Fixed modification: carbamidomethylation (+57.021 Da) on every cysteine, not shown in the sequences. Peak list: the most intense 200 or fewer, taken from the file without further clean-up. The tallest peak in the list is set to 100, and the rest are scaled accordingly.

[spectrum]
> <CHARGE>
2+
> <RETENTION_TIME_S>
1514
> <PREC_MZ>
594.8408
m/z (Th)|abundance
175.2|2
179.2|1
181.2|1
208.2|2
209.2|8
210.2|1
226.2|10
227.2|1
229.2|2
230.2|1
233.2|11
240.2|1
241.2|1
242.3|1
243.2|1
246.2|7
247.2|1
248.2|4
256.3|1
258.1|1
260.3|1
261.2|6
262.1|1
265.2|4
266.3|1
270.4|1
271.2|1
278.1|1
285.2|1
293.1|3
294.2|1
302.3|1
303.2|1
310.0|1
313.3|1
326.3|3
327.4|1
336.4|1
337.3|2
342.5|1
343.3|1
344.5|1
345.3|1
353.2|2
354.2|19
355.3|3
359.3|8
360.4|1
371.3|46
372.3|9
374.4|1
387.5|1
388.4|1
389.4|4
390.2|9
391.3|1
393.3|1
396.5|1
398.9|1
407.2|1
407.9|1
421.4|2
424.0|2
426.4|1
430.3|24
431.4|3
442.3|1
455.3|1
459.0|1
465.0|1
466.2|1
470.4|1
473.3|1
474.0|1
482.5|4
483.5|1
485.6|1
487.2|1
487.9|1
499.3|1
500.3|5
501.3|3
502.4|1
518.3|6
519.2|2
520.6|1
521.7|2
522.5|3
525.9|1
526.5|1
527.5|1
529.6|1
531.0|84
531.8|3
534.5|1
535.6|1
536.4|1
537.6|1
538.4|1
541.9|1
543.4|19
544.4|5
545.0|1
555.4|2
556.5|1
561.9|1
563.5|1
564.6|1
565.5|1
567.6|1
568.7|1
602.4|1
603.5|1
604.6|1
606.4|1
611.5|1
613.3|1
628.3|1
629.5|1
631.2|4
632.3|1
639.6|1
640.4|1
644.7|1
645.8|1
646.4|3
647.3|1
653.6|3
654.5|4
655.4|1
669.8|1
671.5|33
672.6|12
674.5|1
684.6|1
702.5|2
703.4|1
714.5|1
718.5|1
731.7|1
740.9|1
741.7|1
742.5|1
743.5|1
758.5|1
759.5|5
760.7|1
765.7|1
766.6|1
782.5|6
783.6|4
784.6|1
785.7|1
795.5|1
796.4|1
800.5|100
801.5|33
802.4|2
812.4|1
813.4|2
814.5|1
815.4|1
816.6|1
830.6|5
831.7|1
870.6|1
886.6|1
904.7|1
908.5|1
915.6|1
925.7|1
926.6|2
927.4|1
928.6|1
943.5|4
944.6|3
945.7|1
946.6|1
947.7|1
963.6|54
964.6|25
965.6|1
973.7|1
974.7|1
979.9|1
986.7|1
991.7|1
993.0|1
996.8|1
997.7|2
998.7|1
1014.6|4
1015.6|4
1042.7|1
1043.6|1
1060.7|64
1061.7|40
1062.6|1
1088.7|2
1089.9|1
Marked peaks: 175.2 = y(1) | 246.2 = y(2) | 359.3 = y(3) | 430.3 = y(4) | 543.4 = y(5) | 671.5 = y(6) | 800.5 = y(7) | 963.6 = y(8) | 482.5 = y(8)^2+ | 1060.7 = y(9) | 531.0 = y(9)^2+ | 226.2 = b(2) | 389.4 = b(3) | 518.3 = b(4) | 646.4 = b(5) | 759.5 = b(6) | 830.6 = b(7) | 943.5 = b(8) | 1014.6 = b(9) | 654.5 = y(6)-NH3 | 782.5 = y(7)-H2O | 209.2 = b(2)-NH3 | 371.3 = b(3)-H2O | 500.3 = b(4)-H2O | 926.6 = b(8)-NH3 | 997.7 = b(9)-NH3 | 360.4 = y(3) 13C | 431.4 = y(4) 13C | 519.2 = b(4) 13C | 544.4 = y(5) 13C | 647.3 = b(5) 13C | 655.4 = y(6)-NH3 13C | 672.6 = y(6) 13C | 801.5 = y(7) 13C | 831.7 = b(7) 13C | 927.4 = b(8)-NH3 13C | 944.6 = b(8) 13C | 964.6 = y(8) 13C | 998.7 = b(9)-NH3 13C | 1061.7 = y(9) 13C
Peptide call: KPYEQLAIAR
How sure: near certain
Precursor mass error: +0.7 ppm
Bond coverage: 9 of 9
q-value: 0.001
Source protein: Lipoprotein (MXAN_5683, Q1D0K2)
Measured neutral mass: 1187.667 Da

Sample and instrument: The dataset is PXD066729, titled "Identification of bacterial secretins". Protein cleavage by trypsin. Data were collected with CID fragmentation on LTQ Orbitrap Elite. Fragment masses are of low resolution, good to about 0.5 m/z.